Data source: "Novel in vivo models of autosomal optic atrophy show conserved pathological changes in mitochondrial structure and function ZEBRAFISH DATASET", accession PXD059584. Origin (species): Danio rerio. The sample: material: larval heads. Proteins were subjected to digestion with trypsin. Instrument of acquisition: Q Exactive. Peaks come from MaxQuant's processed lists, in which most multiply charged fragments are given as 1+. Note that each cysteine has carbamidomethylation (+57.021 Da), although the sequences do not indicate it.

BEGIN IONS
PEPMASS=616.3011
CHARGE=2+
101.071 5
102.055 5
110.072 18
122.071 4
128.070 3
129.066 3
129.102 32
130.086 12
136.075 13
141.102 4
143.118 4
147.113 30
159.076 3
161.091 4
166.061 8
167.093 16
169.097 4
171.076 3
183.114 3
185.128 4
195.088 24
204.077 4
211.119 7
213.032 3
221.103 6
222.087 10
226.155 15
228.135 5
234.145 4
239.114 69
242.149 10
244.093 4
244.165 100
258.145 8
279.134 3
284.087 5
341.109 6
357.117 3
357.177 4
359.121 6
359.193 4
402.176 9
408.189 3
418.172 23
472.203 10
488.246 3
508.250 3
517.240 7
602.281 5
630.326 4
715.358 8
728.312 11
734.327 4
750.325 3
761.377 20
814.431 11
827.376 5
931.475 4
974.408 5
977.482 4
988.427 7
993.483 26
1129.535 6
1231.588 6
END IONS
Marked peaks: no ion series assigned
Peptide candidates: none found